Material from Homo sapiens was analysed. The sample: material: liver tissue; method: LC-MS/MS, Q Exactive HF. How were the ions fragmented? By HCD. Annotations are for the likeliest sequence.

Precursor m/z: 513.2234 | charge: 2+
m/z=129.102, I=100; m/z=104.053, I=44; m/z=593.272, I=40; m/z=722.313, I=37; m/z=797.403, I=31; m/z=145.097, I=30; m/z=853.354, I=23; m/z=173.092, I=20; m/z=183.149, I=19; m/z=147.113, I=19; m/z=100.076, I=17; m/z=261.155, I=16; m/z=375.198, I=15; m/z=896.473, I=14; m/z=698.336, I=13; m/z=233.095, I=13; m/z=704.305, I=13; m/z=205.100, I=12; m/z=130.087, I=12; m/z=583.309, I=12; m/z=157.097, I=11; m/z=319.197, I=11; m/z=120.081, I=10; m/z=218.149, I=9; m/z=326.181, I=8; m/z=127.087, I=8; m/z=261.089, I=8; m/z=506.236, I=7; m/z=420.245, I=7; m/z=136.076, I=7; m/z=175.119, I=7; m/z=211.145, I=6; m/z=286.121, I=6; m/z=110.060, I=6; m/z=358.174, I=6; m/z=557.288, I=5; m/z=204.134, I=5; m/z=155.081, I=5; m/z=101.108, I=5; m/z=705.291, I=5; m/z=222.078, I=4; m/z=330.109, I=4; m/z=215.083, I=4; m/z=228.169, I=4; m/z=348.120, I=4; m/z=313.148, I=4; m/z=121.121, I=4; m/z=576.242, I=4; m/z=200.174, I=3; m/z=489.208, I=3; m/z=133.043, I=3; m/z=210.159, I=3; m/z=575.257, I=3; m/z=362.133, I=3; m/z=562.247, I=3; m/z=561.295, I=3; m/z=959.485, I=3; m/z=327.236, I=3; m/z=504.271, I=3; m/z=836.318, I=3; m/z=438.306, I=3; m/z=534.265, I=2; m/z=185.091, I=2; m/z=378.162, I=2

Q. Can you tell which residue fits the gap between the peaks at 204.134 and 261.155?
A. Gap: 57.021 | Match: glycine (G) | Residue mass: 57.021

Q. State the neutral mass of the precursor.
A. With 1.00728 as the proton mass, (m/z − 1.00728) × 2 = 1024.432 Da.

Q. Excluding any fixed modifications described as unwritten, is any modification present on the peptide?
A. The answer is no.

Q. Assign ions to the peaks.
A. {"147.113": "y1", "204.134": "y2", "261.155": "y3", "375.198": "y4", "506.236": "y5", "593.272": "y6", "722.313": "y7", "853.354": "y8", "173.092": "b2", "129.102": "y1-18", "130.087": "y1-17", "358.174": "y4-17", "489.208": "y5-17", "575.257": "y6-18", "576.242": "y6-17", "704.305": "y7-18", "705.291": "y7-17", "155.081": "b2-18", "286.121": "b3-18", "145.097": "a2", "205.100": "int(TM-28)", "215.083": "int(TM-18)", "233.095": "int(TM)", "261.089": "int(ME)", "330.109": "int(MES-18)", "348.120": "int(MES)", "101.108": "imm K", "104.053": "imm M"}

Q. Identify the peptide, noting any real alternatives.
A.
#1 ATMESMNGGK (0.99)